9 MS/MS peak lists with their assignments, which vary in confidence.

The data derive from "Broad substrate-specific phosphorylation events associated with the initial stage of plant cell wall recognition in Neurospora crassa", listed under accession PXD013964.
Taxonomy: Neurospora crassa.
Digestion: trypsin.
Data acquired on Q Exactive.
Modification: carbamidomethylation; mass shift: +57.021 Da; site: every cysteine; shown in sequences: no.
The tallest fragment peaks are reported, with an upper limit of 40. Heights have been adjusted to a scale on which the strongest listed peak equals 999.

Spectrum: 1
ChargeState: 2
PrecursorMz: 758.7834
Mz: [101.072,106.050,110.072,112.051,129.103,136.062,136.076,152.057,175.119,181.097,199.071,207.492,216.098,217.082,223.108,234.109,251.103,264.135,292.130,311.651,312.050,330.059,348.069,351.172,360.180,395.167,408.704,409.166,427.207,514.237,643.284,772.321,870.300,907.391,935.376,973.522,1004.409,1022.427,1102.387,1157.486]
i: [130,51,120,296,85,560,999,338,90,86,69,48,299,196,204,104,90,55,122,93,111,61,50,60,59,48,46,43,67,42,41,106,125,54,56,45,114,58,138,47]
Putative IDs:
1) SRNS[+79.9663]SEEYSYQS - possible, 50%
2) S[+79.9663]RNSSEEYSYQS - unlikely, 25%
3) SRNSS[+79.9663]EEYSYQS - unlikely, 25%
These differ only in where the modification sits.
Measured neutral mass: 1515.552 Da
Identified fragments for the first candidate: {"101.072": "immonium Q", "106.050": "y1", "136.076": "immonium Y", "216.098": "y2-18", "217.082": "y2-17", "223.108": "YS-28 internal", "234.109": "y2", "251.103": "YS internal", "264.135": "YQ-28 internal", "292.130": "YQ internal", "427.207": "b4-98", "514.237": "b5-98", "643.284": "b6-98", "772.321": "b7-98", "870.300": "b7", "935.376": "b8-98", "1022.427": "b9-98", "1102.387": "b9-18"}

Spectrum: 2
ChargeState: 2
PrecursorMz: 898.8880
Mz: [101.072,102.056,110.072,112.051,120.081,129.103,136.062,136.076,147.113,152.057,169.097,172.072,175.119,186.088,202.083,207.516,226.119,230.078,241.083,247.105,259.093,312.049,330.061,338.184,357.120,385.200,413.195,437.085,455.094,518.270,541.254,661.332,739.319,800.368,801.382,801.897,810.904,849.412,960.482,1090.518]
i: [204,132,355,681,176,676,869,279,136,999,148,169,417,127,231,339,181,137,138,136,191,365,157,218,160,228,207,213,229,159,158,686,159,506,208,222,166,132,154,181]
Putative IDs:
1) FAGHQS[+79.9663]EPTTPPEYR - probable, 90%
Calculated mass: 1795.7567 Da
Bonds covered: 6 of 14
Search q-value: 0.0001
Measured neutral mass: 1795.761 Da
Identified fragments: {"101.072": "immonium Q", "102.056": "immonium E", "110.072": "immonium H", "120.081": "immonium F", "136.076": "immonium Y", "175.119": "y1", "338.184": "y2", "385.200": "a4", "413.195": "b4", "541.254": "b5", "661.332": "y5", "739.319": "b7-98", "960.482": "y8"}

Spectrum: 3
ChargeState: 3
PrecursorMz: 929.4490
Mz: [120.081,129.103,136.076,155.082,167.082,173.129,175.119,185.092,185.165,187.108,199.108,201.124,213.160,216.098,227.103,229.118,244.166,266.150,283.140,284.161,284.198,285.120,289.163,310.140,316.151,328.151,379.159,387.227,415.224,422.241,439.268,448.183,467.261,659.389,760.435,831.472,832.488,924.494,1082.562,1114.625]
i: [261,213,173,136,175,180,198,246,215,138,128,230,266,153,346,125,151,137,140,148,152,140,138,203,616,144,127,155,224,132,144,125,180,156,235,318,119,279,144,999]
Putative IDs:
1) SQS[+79.9663]YSVGQLDPETSLPSVATSAVLGGR - unlikely, 30%
2) SQSYSVGQLDPETS[+79.9663]LPSVATSAVLGGR - unlikely, 25%
3) SQSYS[+79.9663]VGQLDPETSLPSVATSAVLGGR - unlikely, 15%
4) SQSYSVGQLDPET[+79.9663]SLPSVATSAVLGGR - unlikely, 10%
5) other - unlikely, 20%
These differ only in where the modification sits.
Measured neutral mass: 2785.325 Da
Identified fragments for the first candidate: {"136.076": "immonium Y", "175.119": "y1", "216.098": "b2", "266.150": "PSV-18 internal", "284.161": "PSV internal", "284.198": "AVL internal", "285.120": "b3-98", "289.163": "y3", "310.140": "PET-18 internal", "328.151": "PET internal", "448.183": "b4-98", "659.389": "y7", "760.435": "y8", "831.472": "y9", "1114.625": "y12"}

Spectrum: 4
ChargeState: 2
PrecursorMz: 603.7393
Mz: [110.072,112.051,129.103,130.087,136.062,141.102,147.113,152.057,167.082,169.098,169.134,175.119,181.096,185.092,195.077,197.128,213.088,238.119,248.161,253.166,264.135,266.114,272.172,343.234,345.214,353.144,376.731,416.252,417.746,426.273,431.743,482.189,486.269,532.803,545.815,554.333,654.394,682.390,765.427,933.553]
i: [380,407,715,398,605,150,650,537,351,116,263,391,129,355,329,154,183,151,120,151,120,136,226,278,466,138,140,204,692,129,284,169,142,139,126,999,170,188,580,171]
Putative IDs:
1) [+42.0106]-S[+79.9663]TAS[+79.9663]EIAPTK - possible, 55%
2) [+42.0106]-ST[+79.9663]AS[+79.9663]EIAPTK - possible, 40%
These differ only in where the modification sits.
Measured neutral mass: 1205.464 Da
Identified fragments for the first candidate: {"129.103": "y1-18", "130.087": "y1-17", "147.113": "y1", "213.088": "b2-98", "248.161": "y2", "345.214": "y3", "416.252": "y4"}

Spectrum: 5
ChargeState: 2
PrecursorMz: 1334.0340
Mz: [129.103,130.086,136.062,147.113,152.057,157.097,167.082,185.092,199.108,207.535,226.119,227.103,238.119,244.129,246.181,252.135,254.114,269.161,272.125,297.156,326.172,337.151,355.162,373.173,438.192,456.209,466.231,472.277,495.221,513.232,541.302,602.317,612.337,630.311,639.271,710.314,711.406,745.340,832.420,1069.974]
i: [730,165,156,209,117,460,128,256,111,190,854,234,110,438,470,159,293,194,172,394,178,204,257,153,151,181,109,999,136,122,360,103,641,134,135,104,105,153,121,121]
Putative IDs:
1) GVSAPSSTTGVDADDDES[+79.9663]SVAS[+79.9663]PEVK - unlikely, 35%
2) GVSAPSSTTGVDADDDESS[+79.9663]VAS[+79.9663]PEVK - unlikely, 15%
3) GVSAPSS[+79.9663]TTGVDADDDESSVAS[+79.9663]PEVK - unlikely, 10%
4) GVSAPSST[+79.9663]TGVDADDDESSVAS[+79.9663]PEVK - unlikely, 10%
5) other - unlikely, 30%
These differ only in where the modification sits.
Measured neutral mass: 2666.053 Da
Identified fragments for the first candidate: {"129.103": "a2", "130.086": "y1-17", "147.113": "y1", "157.097": "b2", "167.082": "PS-18 internal", "185.092": "PS internal", "199.108": "PE-28 internal", "226.119": "b3-18", "227.103": "PE internal", "244.129": "b3", "246.181": "y2", "254.114": "PSS-18 internal", "272.125": "PSS internal", "297.156": "b4-18", "326.172": "PEV internal", "373.173": "PSST internal", "472.277": "y4", "541.302": "y5-98", "612.337": "y6-98", "639.271": "y5", "710.314": "y6", "711.406": "y7-98"}

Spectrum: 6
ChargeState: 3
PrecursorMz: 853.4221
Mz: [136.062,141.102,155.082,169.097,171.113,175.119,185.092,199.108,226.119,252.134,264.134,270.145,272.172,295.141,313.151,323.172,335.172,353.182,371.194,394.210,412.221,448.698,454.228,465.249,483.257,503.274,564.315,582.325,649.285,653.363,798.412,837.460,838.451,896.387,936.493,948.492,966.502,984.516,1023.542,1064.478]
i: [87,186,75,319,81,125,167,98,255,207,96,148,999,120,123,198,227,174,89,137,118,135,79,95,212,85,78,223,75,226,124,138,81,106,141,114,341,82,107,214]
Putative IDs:
1) PGASVAVAPTTAPATTTPAPTSAST[+79.9663]PR - possible, 60%
2) PGASVAVAPTTAPATTTPAPTS[+79.9663]ASTPR - unlikely, 15%
3) PGASVAVAPTTAPATTTPAPTSAS[+79.9663]TPR - unlikely, 10%
4) PGASVAVAPTTAPATTTPAPT[+79.9663]SASTPR - unlikely, 5%
These differ only in where the modification sits.
Measured neutral mass: 2557.244 Da
Identified fragments for the first candidate: {"141.102": "AP-28 internal", "155.082": "b2", "169.097": "AP internal", "171.113": "VA internal", "175.119": "y1", "199.108": "PT internal", "226.119": "b3", "252.134": "APT-18 internal", "270.145": "APT internal", "272.172": "y2", "295.141": "b4-18", "313.151": "b4", "371.194": "APTT internal", "394.210": "b5-18", "412.221": "b5", "448.698": "y8^2", "454.228": "PAPTS internal", "465.249": "b6-18", "483.257": "b6", "564.315": "b7-18", "582.325": "b7", "653.363": "b8", "798.412": "y8-98", "896.387": "y8", "966.502": "y10-98", "1023.542": "b12", "1064.478": "y10"}

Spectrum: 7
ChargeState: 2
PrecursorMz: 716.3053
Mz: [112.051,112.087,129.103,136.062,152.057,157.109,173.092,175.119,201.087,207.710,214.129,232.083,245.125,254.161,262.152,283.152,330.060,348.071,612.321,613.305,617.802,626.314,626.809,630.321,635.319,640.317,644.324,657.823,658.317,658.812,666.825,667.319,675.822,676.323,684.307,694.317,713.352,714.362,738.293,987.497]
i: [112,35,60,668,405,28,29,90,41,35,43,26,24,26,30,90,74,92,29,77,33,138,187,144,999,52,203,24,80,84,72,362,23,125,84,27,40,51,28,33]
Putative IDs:
1) RGS[+79.9663]TAGQPTSM[+15.9949]SR - likely, 75%
2) RGST[+79.9663]AGQPTSM[+15.9949]SR - unlikely, 10%
These differ only in where the modification sits.
Measured neutral mass: 1430.596 Da
Identified fragments for the first candidate: {"112.087": "immonium R-17", "157.109": "y1-18", "175.119": "y1", "214.129": "b2", "245.125": "y2-17", "262.152": "y2", "283.152": "b3-98", "630.321": "y6-64", "640.317": "b7-98", "667.319": "precursor-98^2", "684.307": "precursor-64^2", "694.317": "y6", "738.293": "b7"}

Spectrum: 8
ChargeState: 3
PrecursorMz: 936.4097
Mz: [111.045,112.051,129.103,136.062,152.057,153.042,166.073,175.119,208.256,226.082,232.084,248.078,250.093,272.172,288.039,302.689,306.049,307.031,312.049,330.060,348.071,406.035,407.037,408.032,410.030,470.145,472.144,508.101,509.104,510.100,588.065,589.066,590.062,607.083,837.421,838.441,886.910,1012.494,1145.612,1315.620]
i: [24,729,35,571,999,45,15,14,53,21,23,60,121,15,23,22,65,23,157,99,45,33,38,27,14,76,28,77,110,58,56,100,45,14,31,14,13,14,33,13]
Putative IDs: no confident match
Measured neutral mass: 2806.207 Da

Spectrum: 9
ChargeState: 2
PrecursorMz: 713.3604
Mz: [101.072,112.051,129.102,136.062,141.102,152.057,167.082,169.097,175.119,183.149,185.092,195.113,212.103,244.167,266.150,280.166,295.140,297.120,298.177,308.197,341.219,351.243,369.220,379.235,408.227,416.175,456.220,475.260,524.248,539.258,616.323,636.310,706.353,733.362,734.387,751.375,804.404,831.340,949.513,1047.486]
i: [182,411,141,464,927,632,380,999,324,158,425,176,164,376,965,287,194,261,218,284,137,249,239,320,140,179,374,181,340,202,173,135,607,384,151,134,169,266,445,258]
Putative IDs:
1) APPLPPTQAQT[+79.9663]PK - probable, 85%
2) other - unlikely, 15%
Calculated mass: 1424.7065 Da
Bonds covered: 4 of 12
Measured neutral mass: 1424.706 Da
Identified fragments: {"101.072": "immonium Q", "129.102": "y1-18", "141.102": "a2", "169.097": "b2", "244.167": "y2", "266.150": "b3", "308.197": "PPL internal", "379.235": "b4", "475.260": "y9-98^2", "524.248": "y9^2", "949.513": "y9-98", "1047.486": "y9"}